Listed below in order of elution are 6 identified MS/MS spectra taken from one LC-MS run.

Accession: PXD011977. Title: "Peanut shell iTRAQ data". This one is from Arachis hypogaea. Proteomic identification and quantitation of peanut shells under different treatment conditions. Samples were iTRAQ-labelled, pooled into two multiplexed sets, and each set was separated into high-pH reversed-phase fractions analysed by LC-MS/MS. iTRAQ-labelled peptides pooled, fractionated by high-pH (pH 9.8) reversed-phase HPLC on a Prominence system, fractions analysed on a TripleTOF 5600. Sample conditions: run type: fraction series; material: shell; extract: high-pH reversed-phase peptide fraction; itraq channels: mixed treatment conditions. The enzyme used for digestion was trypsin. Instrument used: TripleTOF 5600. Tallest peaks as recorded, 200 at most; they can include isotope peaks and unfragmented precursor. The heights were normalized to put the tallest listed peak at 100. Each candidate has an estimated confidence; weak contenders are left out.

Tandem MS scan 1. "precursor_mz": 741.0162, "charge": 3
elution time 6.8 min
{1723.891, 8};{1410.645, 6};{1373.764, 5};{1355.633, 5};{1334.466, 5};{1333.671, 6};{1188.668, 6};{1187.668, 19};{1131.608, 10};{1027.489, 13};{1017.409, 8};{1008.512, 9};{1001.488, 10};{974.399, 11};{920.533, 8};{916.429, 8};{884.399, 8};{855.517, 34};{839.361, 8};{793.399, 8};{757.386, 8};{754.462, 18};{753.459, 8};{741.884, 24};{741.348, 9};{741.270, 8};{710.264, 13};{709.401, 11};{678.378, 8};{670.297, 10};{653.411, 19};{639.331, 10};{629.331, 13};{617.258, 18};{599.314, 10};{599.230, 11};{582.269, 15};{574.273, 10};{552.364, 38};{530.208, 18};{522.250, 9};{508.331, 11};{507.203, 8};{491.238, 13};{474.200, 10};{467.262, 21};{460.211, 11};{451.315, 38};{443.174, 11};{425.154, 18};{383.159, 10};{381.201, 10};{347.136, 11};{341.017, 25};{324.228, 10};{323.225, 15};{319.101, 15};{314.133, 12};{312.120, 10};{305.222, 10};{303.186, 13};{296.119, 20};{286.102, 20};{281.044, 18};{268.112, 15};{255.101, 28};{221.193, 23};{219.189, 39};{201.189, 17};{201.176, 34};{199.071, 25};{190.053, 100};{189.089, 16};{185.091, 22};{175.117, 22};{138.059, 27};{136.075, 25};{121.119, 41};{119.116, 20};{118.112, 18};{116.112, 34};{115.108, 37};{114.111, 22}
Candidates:
1. (+42.01)-M(+15.99)EPSESESVGSSTTTTTK(+304.21), 0.90
Mods: acetylation on the N-terminus, oxidation on M1 and an iTRAQ 8-plex tag on K18 | Explained intensity: 35%
Assignments:
| m/z | ion |
|---|---|
| 451.32 | y1 +K(+304.21) |
| 552.36 | y2 +T |
| 653.41 | y3 +T |
| 754.46 | y4 +T |
| 855.52 | y5 +T |
| 1373.76 | y11 |
| 190.05 | b1 +(+42.01)-M(+15.99) |
| 319.10 | b2 +E |
| 678.38 | y11-H2O++ |
| 314.13 | internal-EPS |
| 443.17 | internal-EPSE |
| 530.21 | internal-PSESE |
| 114.11 | reporter ion |
| 115.11 | reporter ion |
| 116.11 | reporter ion |
| 118.11 | reporter ion |
| 119.12 | reporter ion |
| 121.12 | reporter ion |

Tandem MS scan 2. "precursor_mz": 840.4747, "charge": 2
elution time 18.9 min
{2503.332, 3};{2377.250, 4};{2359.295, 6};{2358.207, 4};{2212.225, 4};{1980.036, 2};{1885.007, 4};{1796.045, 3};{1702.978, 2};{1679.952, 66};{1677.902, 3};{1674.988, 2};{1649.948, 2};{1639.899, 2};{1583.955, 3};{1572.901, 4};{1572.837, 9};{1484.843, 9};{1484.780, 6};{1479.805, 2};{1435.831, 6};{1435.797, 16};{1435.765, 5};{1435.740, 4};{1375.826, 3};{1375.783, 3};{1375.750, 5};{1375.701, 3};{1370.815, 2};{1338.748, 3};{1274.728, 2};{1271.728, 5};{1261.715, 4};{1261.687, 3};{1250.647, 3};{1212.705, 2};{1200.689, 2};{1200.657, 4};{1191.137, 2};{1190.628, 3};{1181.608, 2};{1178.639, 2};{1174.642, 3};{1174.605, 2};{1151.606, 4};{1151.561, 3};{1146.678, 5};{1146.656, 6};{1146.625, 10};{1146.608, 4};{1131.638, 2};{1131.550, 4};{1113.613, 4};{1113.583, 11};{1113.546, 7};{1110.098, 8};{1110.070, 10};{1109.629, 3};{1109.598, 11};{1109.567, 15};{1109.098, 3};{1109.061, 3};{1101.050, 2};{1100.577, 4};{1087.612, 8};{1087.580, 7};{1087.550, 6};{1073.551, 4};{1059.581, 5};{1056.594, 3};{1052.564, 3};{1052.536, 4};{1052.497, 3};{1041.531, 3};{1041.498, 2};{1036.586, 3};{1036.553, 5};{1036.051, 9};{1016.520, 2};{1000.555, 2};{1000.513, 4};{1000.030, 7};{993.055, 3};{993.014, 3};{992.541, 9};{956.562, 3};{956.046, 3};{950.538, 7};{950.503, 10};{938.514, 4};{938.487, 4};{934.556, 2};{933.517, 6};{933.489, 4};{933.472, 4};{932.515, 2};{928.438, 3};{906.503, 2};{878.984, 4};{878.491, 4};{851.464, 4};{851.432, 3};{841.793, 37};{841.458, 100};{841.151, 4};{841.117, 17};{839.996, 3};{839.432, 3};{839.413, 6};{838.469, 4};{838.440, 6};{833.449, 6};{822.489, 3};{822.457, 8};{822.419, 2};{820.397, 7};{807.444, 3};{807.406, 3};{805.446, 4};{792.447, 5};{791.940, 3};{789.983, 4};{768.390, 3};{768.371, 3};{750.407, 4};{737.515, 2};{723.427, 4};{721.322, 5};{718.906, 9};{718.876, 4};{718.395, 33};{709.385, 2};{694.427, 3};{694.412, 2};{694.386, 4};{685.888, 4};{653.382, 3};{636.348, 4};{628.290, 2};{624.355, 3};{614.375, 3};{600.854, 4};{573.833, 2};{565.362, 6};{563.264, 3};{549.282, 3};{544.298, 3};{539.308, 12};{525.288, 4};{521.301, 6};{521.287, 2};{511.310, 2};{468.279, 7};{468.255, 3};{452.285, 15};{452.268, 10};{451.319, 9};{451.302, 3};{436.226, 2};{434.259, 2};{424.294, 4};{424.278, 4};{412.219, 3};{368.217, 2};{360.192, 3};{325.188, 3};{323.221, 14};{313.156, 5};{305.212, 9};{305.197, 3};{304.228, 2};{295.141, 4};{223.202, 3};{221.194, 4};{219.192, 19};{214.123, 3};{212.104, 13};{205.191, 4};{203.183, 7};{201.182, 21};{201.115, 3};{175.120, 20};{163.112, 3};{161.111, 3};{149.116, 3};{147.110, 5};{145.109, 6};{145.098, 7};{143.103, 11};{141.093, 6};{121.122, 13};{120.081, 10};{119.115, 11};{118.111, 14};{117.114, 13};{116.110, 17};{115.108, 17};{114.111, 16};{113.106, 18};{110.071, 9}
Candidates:
1. (+304.21)-YGVVDVEYK(+304.21), 0.90
Mods: an iTRAQ 8-plex tag on the N-terminus and an iTRAQ 8-plex tag on K9 | Explained intensity: 18% | Protein: Expansin-like B8 (Ahy_Scaffold1g107067, A0A444WUE6) | Location: 132-140
Assignments:
| m/z | ion |
|---|---|
| 451.32 | y1 +K(+304.21) |
| 614.38 | y2 +Y |
| 1056.59 | y6 |
| 1212.71 | y8 +GV |
| 468.28 | b1 +(+304.21)-Y |
| 525.29 | b2 +G |
| 624.36 | b3 +V |
| 723.43 | b4 +V |
| 838.47 | b5 +D |
| 1679.95 | parent |
| 305.21 | whole tag |
| 113.11 | reporter ion |
| 114.11 | reporter ion |
| 115.11 | reporter ion |
| 116.11 | reporter ion |
| 117.11 | reporter ion |
| 118.11 | reporter ion |
| 119.12 | reporter ion |
| 121.12 | reporter ion |
Probable second peptide in the scan: (+304.21)-K(+304.21)YGQDAVNVGDEGGFAPNIQENK(+304.21), charge 4, m/z 841.45; its peaks: y2 565.36, b5 1200.69, b6 1271.73, b8 1484.84, b12 1885.01

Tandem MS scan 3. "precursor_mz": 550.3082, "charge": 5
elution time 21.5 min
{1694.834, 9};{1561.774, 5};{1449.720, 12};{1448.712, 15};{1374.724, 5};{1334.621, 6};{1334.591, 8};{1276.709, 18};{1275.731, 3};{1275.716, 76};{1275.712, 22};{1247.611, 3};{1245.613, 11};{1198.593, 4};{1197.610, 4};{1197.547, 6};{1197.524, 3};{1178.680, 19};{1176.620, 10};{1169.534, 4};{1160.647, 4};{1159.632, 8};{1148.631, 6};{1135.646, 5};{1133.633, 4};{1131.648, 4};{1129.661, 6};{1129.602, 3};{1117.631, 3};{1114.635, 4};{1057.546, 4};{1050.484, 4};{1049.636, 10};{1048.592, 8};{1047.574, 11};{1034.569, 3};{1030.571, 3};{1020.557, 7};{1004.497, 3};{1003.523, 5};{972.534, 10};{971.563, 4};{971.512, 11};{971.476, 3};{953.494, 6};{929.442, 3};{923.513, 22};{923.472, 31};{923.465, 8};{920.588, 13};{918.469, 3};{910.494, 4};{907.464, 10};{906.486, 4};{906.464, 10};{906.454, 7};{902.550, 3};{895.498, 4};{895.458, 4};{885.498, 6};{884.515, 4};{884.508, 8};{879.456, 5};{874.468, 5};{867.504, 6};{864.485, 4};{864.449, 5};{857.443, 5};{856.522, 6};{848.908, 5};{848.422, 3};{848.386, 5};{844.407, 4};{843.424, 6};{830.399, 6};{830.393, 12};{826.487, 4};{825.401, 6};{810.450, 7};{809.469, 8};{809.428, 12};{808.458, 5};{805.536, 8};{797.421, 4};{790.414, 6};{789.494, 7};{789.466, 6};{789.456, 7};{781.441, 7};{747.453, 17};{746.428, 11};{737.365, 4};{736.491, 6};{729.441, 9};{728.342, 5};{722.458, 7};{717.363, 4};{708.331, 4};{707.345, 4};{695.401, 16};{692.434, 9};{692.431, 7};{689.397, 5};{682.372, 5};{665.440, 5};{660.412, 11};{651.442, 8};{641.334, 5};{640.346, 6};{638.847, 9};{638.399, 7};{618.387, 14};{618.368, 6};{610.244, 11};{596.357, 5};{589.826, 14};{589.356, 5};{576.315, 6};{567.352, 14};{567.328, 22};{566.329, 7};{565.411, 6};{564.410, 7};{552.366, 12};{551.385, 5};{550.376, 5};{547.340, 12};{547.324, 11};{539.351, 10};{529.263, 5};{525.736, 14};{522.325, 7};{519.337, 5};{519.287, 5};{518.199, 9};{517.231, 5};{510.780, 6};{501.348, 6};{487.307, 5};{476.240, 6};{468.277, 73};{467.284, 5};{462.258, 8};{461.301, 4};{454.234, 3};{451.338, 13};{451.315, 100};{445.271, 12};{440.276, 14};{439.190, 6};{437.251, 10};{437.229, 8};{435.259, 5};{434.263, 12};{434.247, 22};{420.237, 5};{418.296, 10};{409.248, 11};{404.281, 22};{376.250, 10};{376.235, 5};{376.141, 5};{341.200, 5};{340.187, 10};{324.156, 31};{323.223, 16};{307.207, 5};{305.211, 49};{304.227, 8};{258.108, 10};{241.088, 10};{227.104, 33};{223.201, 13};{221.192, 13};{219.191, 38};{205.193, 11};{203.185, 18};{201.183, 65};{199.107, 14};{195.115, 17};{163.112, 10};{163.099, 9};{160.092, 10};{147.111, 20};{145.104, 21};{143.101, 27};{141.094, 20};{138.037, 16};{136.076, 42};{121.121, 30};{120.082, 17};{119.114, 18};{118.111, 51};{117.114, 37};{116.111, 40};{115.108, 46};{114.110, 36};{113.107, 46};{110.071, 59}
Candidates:
1. (+304.21)-YVQNNPPELIPEEDRVVK(+304.21), 0.99
Mods: an iTRAQ 8-plex tag on the N-terminus and an iTRAQ 8-plex tag on K18 | Explained intensity: 35% | Protein: Acetylornithine deacetylase (Ahy_B05g079769, A0A444ZAW8) | Location: 29-46
Assignments:
| m/z | ion |
|---|---|
| 451.32 | y1 +K(+304.21) |
| 920.59 | y5 |
| 1049.64 | y6 +E |
| 1178.68 | y7 +E |
| 1275.72 | y8 +P |
| 864.49 | y12++ |
| 468.28 | b1 +(+304.21)-Y |
| 567.35 | b2 +V |
| 695.40 | b3 +Q |
| 923.47 | b5 +NN |
| 1020.56 | b6 +P |
| 1131.65 | y17-H2O++ |
| 906.46 | b5-NH3 |
| 1003.52 | b6-NH3 |
| 440.28 | a1 |
| 539.35 | a2 |
| 895.50 | a5 |
| 324.16 | internal-PPE |
| 340.19 | internal-PEL |
| 136.08 | imm. Y |
| 113.11 | reporter ion |
| 114.11 | reporter ion |
| 115.11 | reporter ion |
| 116.11 | reporter ion |
| 117.11 | reporter ion |
| 118.11 | reporter ion |
| 119.11 | reporter ion |
| 121.12 | reporter ion |
| 907.46 | b5-NH3 13C |
| 1276.71 | y8 13C |

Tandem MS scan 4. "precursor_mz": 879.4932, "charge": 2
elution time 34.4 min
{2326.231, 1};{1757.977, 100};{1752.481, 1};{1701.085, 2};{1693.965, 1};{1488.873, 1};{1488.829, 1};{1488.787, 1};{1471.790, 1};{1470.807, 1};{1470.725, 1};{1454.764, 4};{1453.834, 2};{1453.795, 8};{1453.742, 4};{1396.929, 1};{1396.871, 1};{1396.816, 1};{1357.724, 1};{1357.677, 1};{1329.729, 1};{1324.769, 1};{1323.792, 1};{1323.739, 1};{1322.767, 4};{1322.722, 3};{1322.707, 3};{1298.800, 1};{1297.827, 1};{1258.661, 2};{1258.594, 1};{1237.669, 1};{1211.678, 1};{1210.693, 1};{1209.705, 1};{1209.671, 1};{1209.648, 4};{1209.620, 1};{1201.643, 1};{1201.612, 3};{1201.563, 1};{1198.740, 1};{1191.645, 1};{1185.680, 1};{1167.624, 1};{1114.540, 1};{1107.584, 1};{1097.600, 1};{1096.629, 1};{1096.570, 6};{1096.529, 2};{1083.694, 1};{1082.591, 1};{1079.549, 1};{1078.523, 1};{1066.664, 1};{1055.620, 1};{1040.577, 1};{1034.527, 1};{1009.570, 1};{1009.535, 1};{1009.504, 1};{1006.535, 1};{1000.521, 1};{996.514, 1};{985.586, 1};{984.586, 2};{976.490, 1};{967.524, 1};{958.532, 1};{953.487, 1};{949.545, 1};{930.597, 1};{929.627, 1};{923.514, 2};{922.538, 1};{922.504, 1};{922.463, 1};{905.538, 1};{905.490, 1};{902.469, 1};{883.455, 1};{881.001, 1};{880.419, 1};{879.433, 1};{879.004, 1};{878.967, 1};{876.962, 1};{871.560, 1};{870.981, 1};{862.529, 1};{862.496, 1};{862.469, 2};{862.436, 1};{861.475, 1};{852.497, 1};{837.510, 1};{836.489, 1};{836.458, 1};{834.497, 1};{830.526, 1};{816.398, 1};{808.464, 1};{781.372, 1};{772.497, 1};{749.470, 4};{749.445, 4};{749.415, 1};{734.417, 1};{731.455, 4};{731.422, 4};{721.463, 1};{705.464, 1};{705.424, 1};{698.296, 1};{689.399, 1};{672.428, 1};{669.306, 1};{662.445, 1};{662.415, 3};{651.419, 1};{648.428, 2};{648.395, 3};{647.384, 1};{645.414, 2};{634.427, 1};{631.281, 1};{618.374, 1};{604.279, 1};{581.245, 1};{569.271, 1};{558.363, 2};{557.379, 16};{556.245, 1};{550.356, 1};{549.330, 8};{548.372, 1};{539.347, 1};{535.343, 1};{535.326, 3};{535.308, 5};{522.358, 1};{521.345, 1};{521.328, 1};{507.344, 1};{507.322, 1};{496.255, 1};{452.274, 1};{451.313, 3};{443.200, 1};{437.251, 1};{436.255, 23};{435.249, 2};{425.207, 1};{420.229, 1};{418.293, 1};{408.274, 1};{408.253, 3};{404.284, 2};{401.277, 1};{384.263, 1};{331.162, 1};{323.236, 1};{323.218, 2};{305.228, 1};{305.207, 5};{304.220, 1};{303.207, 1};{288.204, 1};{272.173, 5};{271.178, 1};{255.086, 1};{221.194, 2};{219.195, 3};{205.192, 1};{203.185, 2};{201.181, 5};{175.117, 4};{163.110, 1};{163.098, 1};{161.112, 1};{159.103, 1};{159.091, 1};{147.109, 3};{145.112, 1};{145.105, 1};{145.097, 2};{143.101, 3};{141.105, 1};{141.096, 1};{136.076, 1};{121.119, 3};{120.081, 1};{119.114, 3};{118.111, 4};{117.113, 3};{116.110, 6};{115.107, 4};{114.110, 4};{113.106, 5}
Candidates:
1. (+304.21)-MLLSSSYDGVIIR, 0.99
Mods: an iTRAQ 8-plex tag on the N-terminus | Explained intensity: 54%
Assignments:
| m/z | ion |
|---|---|
| 175.12 | y1 +R |
| 288.20 | y2 +I |
| 557.38 | y5 +GVI |
| 922.50 | y8 +SYD |
| 1009.54 | y9 +S |
| 1096.57 | y10 +S |
| 1209.65 | y11 +L |
| 1322.72 | y12 +L |
| 436.26 | b1 +(+304.21)-M |
| 549.33 | b2 +L |
| 662.42 | b3 +L |
| 749.45 | b4 +S |
| 836.49 | b5 +S |
| 923.51 | b6 +S |
| 1201.61 | b8 +YD |
| 1357.68 | b10 +GV |
| 1470.81 | b11 +I |
| 271.18 | y2-NH3 |
| 384.26 | y3-NH3 |
| 496.26 | y9-H2O++ |
| 1079.55 | y10-NH3 |
| 1191.65 | y11-H2O |
| 731.46 | b4-H2O |
| 905.49 | b6-H2O |
| 408.25 | a1 |
| 521.35 | a2 |
| 634.43 | a3 |
| 721.46 | a4 |
| 870.98 | parent-NH3++ |
| 1757.98 | parent |
| 136.08 | imm. Y |
| 113.11 | reporter ion |
| 114.11 | reporter ion |
| 115.11 | reporter ion |
| 116.11 | reporter ion |
| 117.11 | reporter ion |
| 118.11 | reporter ion |
| 119.11 | reporter ion |
| 121.12 | reporter ion |

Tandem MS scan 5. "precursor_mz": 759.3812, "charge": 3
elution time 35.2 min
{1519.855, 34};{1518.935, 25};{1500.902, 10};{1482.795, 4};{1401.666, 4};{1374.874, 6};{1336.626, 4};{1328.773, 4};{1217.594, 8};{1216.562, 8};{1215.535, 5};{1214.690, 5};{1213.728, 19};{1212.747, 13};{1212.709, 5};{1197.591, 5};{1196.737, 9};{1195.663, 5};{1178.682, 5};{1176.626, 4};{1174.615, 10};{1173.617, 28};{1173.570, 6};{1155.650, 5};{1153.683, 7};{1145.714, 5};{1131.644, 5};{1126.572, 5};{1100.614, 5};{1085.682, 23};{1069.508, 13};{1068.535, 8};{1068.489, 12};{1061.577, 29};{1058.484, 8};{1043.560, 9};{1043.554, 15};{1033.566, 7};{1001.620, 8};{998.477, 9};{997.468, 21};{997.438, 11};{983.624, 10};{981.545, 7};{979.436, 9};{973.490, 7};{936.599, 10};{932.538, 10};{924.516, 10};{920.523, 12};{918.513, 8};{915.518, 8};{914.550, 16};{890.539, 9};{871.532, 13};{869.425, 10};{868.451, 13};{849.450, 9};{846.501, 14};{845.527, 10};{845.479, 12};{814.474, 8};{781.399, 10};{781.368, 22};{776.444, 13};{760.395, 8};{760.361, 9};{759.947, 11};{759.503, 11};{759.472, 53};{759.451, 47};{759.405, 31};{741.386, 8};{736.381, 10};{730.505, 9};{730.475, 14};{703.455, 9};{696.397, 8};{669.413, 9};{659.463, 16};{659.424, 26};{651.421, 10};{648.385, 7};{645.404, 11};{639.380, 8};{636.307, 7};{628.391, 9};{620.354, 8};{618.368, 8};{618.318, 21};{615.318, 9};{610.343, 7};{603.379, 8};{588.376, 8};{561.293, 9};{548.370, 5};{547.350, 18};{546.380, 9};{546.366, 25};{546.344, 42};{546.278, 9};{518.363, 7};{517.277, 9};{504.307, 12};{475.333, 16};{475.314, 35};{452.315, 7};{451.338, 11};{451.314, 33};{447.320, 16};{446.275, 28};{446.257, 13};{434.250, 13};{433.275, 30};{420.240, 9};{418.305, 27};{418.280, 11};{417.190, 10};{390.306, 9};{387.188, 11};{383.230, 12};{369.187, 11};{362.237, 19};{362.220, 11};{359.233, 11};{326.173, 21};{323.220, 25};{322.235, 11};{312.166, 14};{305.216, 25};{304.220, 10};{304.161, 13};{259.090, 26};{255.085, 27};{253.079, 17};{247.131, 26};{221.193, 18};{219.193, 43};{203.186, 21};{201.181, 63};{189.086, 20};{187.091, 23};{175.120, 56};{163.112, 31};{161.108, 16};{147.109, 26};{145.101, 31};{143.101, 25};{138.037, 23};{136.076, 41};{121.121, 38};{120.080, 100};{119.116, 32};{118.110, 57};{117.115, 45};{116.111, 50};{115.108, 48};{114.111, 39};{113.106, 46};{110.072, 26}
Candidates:
1. (+304.21)-GIALADSEFAESYGDSAIR, 0.99
Mods: an iTRAQ 8-plex tag on the N-terminus | Explained intensity: 28% | Protein: RING-type E3 ubiquitin transferase (Ahy_A10g047319, A0A445B2B6) | Location: 241-259
Assignments:
| m/z | ion |
|---|---|
| 175.12 | y1 +R |
| 359.23 | y3 +AI |
| 446.28 | y4 +S |
| 561.29 | y5 +D |
| 618.32 | y6 +G |
| 781.40 | y7 +Y |
| 997.47 | y9 +ES |
| 1068.49 | y10 +A |
| 362.24 | b1 +(+304.21)-G |
| 475.31 | b2 +I |
| 546.37 | b3 +A |
| 730.48 | b5 +LA |
| 932.54 | b7 +DS |
| 1061.58 | b8 +E |
| 979.44 | y9-H2O |
| 1043.56 | b8-H2O |
| 447.32 | a2 |
| 518.36 | a3 |
| 387.19 | internal-LADS |
| 136.08 | imm. Y |
| 113.11 | reporter ion |
| 114.11 | reporter ion |
| 115.11 | reporter ion |
| 116.11 | reporter ion |
| 117.12 | reporter ion |
| 118.11 | reporter ion |
| 119.12 | reporter ion |
| 121.12 | reporter ion |
| 998.48 | y9 13C |

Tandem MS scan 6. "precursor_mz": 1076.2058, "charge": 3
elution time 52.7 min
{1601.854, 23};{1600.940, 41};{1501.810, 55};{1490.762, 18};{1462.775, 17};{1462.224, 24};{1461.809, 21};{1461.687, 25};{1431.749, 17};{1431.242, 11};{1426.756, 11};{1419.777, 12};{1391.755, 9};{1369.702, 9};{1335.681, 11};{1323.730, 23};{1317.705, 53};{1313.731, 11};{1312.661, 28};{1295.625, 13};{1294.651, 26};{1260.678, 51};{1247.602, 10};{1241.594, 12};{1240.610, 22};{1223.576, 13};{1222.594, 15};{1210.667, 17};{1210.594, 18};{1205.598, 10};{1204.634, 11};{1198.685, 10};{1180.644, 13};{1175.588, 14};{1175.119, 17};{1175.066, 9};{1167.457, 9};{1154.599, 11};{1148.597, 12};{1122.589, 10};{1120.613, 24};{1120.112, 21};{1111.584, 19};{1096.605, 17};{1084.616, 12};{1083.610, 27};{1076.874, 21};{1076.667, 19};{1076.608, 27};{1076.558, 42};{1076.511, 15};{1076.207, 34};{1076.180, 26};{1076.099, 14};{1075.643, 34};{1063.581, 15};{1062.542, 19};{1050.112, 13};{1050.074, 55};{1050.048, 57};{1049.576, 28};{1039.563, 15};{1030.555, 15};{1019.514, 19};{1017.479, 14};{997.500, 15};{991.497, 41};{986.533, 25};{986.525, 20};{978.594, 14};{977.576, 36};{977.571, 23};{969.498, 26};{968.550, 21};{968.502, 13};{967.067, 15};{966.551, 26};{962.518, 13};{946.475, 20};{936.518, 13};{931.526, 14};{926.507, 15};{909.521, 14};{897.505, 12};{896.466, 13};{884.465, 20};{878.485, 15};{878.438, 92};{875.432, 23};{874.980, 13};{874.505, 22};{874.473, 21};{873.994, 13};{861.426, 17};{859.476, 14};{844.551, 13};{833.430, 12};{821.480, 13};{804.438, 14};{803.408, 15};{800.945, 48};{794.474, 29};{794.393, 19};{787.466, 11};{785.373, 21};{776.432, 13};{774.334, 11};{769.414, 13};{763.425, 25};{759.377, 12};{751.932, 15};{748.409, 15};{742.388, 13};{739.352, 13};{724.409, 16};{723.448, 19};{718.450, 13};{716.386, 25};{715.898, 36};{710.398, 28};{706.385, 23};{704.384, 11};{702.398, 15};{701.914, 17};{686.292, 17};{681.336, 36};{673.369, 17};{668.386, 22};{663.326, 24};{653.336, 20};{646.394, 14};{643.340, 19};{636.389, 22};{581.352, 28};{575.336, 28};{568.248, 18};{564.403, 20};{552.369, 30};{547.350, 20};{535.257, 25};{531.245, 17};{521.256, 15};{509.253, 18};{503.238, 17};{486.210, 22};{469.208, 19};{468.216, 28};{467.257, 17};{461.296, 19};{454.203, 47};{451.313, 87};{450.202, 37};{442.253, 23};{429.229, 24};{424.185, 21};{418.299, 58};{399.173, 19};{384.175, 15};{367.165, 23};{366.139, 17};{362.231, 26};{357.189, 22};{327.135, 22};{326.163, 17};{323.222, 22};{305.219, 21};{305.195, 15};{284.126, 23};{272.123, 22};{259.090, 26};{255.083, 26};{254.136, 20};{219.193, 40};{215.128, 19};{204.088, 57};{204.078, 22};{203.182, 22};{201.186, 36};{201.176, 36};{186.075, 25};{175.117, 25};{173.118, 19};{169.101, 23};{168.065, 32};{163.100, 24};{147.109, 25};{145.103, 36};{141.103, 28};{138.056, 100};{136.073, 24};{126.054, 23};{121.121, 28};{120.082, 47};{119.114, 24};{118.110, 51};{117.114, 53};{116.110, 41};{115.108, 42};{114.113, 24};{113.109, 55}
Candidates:
1. (+304.21)-GVNMGDLAC(+57.02)LPISSGWYDLAVEENRR, 0.90
Mods: an iTRAQ 8-plex tag on the N-terminus and carbamidomethylation on C9 | Explained intensity: 17% | Protein: Amine oxidase (Ahy_A08g040399, A0A445BZ60) | Location: 204-229
Assignments:
| m/z | ion |
|---|---|
| 175.12 | y1 +R |
| 986.53 | y8 |
| 946.48 | y16++ |
| 1175.07 | y20++ |
| 362.23 | b1 +(+304.21)-G |
| 461.30 | b2 +V |
| 575.34 | b3 +N |
| 706.39 | b4 +M |
| 878.44 | b6 +GD |
| 991.50 | b7 +L |
| 1062.54 | b8 +A |
| 1222.59 | b9 +C(+57.02) |
| 1335.68 | b10 +L |
| 785.37 | y6-NH3 |
| 968.50 | y8-H2O |
| 969.50 | y8-NH3 |
| 1247.60 | y10-NH3 |
| 1223.58 | y21-H2O++ |
| 547.35 | a3 |
| 136.07 | imm. Y |
| 113.11 | reporter ion |
| 114.11 | reporter ion |
| 115.11 | reporter ion |
| 116.11 | reporter ion |
| 117.11 | reporter ion |
| 118.11 | reporter ion |
| 119.11 | reporter ion |
| 121.12 | reporter ion |